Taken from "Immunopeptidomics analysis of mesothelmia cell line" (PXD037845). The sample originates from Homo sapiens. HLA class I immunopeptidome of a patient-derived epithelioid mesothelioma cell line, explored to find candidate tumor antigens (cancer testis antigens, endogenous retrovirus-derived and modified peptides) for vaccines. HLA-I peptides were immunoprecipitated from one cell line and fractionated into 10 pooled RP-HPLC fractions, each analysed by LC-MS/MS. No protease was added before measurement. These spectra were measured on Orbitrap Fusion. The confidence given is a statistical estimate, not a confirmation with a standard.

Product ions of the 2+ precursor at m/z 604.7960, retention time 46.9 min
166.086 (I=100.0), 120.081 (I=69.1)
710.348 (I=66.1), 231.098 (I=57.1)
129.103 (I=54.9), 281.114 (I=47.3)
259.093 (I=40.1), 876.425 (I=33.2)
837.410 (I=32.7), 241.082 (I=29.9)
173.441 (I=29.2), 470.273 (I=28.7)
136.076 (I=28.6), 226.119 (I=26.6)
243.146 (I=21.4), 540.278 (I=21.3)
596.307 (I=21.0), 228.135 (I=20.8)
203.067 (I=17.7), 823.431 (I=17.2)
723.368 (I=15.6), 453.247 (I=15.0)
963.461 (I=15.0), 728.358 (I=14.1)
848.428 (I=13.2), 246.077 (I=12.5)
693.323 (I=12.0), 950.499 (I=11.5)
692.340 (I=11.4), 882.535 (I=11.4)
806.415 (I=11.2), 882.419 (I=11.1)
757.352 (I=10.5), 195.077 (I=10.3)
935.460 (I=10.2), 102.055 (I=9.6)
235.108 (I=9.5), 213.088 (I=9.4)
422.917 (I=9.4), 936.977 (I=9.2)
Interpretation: EEINKNISDF
Confidence in the match: 0.99
Modified residues: none
Chemical formula: C52H81N13O20
Calculated monoisotopic mass: 1207.5721 Da
Explained intensity: 64%
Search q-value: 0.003
Protein: Histone-lysine N-methyltransferase EHMT1 (EHMT1, Q9H9B1)
Protein positions: 235-244
Organism: Homo sapiens
Observed mass: 1207.577 Da
Residues the ladder does not order: K5-N6, I7-S8
Peak labels: {"166.086": "y1 +F", "281.114": "y2 +D", "723.368": "y6", "837.410": "y7 +N", "950.499": "y8 +I", "540.278": "y9^2 +E", "259.093": "b2 +EE", "728.358": "b6", "241.082": "b2-18", "596.307": "b5-18", "710.348": "b6-18", "823.431": "b7-18", "102.055": "a1", "231.098": "a2", "203.067": "SD internal", "228.135": "IN internal", "243.146": "NK internal", "470.273": "INKN internal", "120.081": "imm F"}